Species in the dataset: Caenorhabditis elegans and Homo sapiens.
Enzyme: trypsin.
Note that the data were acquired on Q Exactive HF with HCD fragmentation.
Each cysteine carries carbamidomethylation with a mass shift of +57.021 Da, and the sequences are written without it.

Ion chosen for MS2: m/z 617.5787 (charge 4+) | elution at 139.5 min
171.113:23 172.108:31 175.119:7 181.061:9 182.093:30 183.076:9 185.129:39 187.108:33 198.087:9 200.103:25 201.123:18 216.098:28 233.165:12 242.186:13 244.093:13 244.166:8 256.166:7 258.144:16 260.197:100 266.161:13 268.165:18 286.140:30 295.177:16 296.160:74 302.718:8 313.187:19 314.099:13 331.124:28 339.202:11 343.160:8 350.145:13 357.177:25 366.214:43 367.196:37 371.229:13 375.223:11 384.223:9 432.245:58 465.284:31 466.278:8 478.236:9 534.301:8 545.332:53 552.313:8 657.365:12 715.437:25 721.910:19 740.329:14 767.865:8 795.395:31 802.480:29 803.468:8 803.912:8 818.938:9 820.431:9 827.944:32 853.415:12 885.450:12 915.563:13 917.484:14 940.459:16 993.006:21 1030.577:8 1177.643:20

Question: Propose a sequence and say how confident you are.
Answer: QALAVSQDPDHKFDLSVALGDLK 99%

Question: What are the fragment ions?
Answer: 260.197 y2, 375.223 y3, 432.245 y4, 545.332 y5, 715.437 y7, 802.480 y8, 915.563 y9, 1030.577 y10, 1177.643 y11, 721.910 y13(2+), 827.944 y15(2+), 885.450 y16(2+), 993.006 y18(2+), 200.103 b2, 313.187 b3, 384.223 b4, 242.186 y2-H2O, 818.938 y15-H2O(2+), 182.093 b2-H2O, 183.076 b2-NH3, 295.177 b3-H2O, 296.160 b3-NH3, 366.214 b4-H2O, 367.196 b4-NH3, 465.284 b5-H2O, 552.313 b6-H2O, 795.395 b8-H2O, 767.865 b14-H2O(2+), 172.108 a2, 171.113 int AV, 185.129 int AL, 187.108 int VS, 198.087 int SQ-H2O, 201.123 int LS, 216.098 int SQ, 244.093 int QD, 256.166 int ALA, 258.144 int AVS, 266.161 int HK, 286.140 int LGD, 331.124 int SQD, 350.145 int PDH, 357.177 int ALGD, 371.229 int LAVS

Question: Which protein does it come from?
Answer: Probable coatomer subunit beta' (copb-2, Q20168, Caenorhabditis elegans), residues 632 to 654.

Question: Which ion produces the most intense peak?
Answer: m/z 260.197: y2, the last 2 residues (LK), charge 1+.

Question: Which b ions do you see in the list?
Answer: b2, b3 and b4.